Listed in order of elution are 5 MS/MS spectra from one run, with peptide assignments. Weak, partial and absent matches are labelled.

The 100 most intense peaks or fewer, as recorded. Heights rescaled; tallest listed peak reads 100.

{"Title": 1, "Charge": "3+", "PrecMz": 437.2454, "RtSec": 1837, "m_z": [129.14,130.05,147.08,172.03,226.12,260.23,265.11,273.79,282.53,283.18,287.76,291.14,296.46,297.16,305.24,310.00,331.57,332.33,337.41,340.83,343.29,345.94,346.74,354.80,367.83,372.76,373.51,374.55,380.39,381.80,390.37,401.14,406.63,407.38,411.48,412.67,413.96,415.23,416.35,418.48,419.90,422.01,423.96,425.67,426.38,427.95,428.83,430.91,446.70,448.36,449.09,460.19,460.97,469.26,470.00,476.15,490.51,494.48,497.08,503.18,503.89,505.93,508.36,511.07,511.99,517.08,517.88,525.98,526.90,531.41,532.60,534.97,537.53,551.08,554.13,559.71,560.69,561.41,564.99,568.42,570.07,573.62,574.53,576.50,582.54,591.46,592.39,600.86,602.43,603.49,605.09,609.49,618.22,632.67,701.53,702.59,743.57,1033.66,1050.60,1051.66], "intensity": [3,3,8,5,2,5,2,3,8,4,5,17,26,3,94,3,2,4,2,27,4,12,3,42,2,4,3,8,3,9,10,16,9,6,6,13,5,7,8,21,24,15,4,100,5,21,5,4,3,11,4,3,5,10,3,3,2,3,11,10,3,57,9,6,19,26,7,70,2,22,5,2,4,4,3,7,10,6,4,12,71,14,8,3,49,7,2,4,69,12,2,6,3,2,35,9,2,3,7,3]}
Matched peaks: y1 = 147.08, b2 = 172.03, y2 = 260.23, b5^2+ = 305.24, b6-H2O^2+ = 345.94, b6^2+ = 354.80, b7^2+ = 390.37, b4 = 415.23, y11^3+ = 418.48, y8^2+ = 448.36, b9^2+ = 469.26, y9-H2O^2+ = 497.08, y9^2+ = 505.93, b10-H2O^2+ = 517.08, b10^2+ = 525.98, y5 = 531.41, y5 iso1 = 532.60, y10^2+ = 570.07, b11-H2O^2+ = 573.62, b11^2+ = 582.54, y6 = 602.43, y6 iso1 = 603.49, y7 = 701.53, y7 iso1 = 702.59, b10 = 1050.60, b10 iso1 = 1051.66
Matches: {"GNKDH(cam)VASALIK": "likely"}

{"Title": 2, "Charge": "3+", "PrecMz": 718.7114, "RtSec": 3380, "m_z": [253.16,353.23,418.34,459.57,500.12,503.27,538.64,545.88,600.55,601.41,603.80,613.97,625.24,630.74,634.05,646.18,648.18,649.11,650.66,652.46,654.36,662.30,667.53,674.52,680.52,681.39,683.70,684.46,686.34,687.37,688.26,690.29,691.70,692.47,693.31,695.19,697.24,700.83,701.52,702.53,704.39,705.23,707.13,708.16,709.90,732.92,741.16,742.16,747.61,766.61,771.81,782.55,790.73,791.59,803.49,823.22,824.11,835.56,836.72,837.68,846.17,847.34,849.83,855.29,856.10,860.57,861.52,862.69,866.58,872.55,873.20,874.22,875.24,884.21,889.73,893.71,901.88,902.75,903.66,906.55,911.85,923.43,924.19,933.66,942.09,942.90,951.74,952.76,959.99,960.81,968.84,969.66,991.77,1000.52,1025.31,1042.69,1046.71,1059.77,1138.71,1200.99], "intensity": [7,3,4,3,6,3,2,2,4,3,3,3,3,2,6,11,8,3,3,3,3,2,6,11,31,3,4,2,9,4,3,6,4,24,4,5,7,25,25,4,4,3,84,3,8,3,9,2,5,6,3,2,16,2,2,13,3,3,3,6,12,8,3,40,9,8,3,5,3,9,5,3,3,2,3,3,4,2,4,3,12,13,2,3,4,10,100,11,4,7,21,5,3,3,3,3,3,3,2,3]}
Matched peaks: b2 = 253.16, y3 = 353.23, y18-H2O^3+ = 674.52, y18^3+ = 680.52, y12^2+ = 700.83, y14^2+ = 823.22, b8 = 855.29, b8 iso1 = 856.10, y15^2+ = 872.55, y16^2+ = 923.43, y17^2+ = 951.74
Matches: {"DHGTVLMTVSDK(+8)DK(+8)EEVVK(+8)": "confident"}
Mods: a heavy SILAC label on K12, a heavy SILAC label on K14 and a heavy SILAC label on K19
Chemical formula: C72[13C]18H152N18[15N]6O33S
Calculated mass: 2153.1100 Da
Precursor error: +1.1 ppm
Explained intensity: 33%
Bonds covered: 8 of 18
Organism: Staphylococcus aureus

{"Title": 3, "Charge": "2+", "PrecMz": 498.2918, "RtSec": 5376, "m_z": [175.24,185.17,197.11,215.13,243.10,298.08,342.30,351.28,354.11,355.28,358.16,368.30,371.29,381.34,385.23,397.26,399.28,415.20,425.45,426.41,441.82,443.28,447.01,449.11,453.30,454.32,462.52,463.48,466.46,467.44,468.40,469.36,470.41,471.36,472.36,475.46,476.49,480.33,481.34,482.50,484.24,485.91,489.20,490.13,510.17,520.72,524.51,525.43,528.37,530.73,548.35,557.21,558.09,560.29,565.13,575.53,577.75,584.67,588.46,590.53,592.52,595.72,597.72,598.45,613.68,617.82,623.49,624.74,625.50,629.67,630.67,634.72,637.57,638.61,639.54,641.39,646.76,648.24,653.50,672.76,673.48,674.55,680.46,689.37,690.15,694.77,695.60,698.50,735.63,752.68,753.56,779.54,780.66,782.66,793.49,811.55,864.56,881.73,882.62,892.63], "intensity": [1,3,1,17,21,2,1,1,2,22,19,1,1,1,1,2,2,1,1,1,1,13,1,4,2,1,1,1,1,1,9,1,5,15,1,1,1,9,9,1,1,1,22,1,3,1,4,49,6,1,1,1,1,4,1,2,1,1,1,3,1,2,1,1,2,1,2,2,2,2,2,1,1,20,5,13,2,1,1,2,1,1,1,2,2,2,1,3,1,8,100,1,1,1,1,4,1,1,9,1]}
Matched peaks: y1 = 185.17, a2 = 215.13, b2 = 243.10, y3 = 355.28, b3 = 358.16, y4 = 468.40, y4 iso1 = 469.36, b4 = 471.36, b4 iso1 = 472.36, precursor-H2O^2+ = 489.20, y5 = 525.43, b5 = 528.37, b6-H2O = 623.49, y6 = 638.61, y6 iso1 = 639.54, b6 = 641.39, b7 = 698.50, y7 = 753.56, b8 = 811.55, y8 = 882.62
Matches: {"LEDLGLGLR(+10)": "confident"}
Mods: a heavy SILAC label on R9
Chemical formula: C37[13C]6H76N8[15N]4O14
Calculated mass: 994.5687 Da
Precursor error: +0.4 ppm
Explained intensity: 70%
Bonds covered: 8 of 8
Organism: Staphylococcus aureus

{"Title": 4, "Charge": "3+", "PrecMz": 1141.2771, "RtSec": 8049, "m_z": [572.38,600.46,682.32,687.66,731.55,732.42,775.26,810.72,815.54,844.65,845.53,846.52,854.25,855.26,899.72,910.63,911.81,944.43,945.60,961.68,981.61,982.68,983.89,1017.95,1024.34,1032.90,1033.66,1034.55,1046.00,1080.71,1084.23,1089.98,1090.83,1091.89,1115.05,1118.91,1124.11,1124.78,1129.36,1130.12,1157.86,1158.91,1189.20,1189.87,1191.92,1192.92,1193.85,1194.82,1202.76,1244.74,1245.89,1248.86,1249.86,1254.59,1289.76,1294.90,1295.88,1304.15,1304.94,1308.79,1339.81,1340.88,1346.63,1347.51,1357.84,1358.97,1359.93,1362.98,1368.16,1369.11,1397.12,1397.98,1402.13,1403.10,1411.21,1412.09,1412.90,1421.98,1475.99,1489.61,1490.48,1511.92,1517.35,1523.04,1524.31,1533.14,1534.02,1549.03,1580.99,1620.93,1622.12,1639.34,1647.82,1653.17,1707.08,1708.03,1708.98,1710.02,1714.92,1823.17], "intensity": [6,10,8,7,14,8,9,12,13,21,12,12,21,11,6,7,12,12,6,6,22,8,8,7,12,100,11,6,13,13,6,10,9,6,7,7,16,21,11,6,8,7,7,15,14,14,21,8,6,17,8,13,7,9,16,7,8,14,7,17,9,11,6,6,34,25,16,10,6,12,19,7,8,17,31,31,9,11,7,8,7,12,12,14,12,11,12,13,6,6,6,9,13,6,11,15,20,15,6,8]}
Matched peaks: b6 = 600.46, y6 = 731.55, y6 iso1 = 732.42, b8 = 815.54, y7 = 844.65, y7 iso1 = 845.53, y8 = 981.61, y8 iso1 = 982.68, y19-H2O^2+ = 1024.34, y19^2+ = 1032.90, y20-H2O^2+ = 1080.71, y20^2+ = 1089.98, b11 = 1157.86, b11 iso1 = 1158.91, y22^2+ = 1189.87, y10 = 1191.92, b12 = 1244.74, b12 iso1 = 1245.89, y11 = 1248.86, y11 iso1 = 1249.86, b25^2+ = 1289.76, b13-H2O = 1339.81, b13 = 1357.84, b13 iso1 = 1358.97, b27^2+ = 1411.21, b29^2+ = 1517.35, y30-H2O^2+ = 1580.99, y15 = 1620.93, y15 iso1 = 1622.12, y16 = 1708.03, b16 = 1714.92
Matches: {"KDLSGVSQTQISLPFISAGEN(deam)GPLHLEVNLTR": "possible", "KDLSGVSQTQISLPFISAGENGPLHLEVNLTR via the M+1 peak": "unlikely", "KDLSGVSQTQISLPFISAGENGPLHLEVN(deam)LTR": "unlikely"}

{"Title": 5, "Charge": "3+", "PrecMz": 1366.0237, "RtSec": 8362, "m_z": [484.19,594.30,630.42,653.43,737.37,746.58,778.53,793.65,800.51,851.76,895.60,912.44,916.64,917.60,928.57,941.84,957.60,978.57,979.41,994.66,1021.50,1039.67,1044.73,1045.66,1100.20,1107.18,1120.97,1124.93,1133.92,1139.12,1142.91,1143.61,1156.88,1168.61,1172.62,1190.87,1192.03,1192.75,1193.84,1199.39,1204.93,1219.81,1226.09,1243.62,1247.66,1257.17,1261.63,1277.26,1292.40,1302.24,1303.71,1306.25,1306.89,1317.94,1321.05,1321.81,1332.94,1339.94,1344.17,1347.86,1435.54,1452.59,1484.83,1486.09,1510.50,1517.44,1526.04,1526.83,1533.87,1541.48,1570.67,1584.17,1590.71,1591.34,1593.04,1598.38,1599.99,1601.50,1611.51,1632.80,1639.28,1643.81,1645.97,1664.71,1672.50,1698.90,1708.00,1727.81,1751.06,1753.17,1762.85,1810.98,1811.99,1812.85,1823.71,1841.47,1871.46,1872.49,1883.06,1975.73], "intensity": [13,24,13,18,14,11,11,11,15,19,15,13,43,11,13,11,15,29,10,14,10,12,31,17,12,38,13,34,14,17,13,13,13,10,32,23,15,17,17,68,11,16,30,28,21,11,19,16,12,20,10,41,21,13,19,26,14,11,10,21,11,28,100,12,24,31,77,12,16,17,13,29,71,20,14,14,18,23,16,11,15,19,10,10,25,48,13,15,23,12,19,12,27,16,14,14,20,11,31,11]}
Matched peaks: b15^2+ or b23^3+ = 800.51, y8 = 916.64, y8 iso1 = 917.60, b10 = 1044.73, y9 = 1045.66, b23-H2O^2+ = 1190.87, y10 = 1192.75, y11-H2O = 1303.71, y23^2+ or b25^2+ = 1306.25, y11 = 1321.81, y12 = 1484.83, b28-H2O^2+ = 1517.44, b29^2+ = 1590.71, b15 = 1599.99, y14 = 1698.90, y15 = 1811.99, y15 iso1 = 1812.85, y16 = 1883.06, b36^2+ = 1975.73
Matches: {"GPIVHEQALVQALKDN(deam)EIEGAALDVYEFEPDITDDLK": "likely", "GPIVHEQALVQALKDNEIEGAALDVYEFEPDITDDLK via the M+1 peak": "unlikely"}
Organism: Staphylococcus aureus

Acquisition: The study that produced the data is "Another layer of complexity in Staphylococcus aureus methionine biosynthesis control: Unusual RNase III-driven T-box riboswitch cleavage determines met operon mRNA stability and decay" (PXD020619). The origin of the sample is Staphylococcus aureus subsp. aureus str. Newman. Proteins were proteolysed with trypsin. The fragments were produced by CID. Fragments were measured at unit resolution, so match them within 0.5 m/z.